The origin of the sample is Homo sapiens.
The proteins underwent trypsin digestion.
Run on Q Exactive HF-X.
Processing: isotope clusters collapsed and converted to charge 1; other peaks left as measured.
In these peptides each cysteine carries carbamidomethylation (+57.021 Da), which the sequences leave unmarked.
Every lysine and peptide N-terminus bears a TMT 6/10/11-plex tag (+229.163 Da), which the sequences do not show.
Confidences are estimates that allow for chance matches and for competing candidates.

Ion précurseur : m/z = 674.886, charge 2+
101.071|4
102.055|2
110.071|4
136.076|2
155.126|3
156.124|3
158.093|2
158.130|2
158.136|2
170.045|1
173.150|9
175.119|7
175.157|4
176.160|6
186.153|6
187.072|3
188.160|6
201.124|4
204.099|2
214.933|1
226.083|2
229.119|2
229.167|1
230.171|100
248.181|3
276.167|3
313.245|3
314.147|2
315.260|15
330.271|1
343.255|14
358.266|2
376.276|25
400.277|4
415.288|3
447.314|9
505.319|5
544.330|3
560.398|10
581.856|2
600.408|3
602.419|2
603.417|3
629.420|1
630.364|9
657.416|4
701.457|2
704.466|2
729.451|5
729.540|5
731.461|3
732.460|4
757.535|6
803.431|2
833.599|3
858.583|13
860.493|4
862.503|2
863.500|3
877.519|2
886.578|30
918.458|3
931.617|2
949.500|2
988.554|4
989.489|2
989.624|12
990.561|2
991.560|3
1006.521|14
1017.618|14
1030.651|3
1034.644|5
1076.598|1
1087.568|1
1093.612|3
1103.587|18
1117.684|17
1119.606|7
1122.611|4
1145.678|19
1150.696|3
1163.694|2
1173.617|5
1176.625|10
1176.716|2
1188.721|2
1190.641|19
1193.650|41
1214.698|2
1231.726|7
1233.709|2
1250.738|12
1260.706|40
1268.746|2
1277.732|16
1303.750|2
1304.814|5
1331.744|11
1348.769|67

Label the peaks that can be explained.
  101.071 Q immonium
  102.055 E immonium
  187.072 y2-NH3
  204.099 y2
  230.171 tag ion
  314.147 y3-H2O
  315.260 a1
  343.255 b1
  400.277 b2
  630.364 b7 2+
  729.540 a3
  757.535 b3
  858.583 a4
  886.578 b4
  949.500 y6
  989.489 y7-NH3
  989.624 a5
  1006.521 y7
  1017.618 b5
  1117.684 a6
  1145.678 b6
  1348.769 parent

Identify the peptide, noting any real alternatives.
IGKEMQNA
Chance of being right: 99%
Next best: none found

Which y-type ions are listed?
y2, y6 and y7.

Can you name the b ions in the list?
b1, b2, b3, b4, b5, b6 and b7.

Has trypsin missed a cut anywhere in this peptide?
Count: 1. Location: after K3.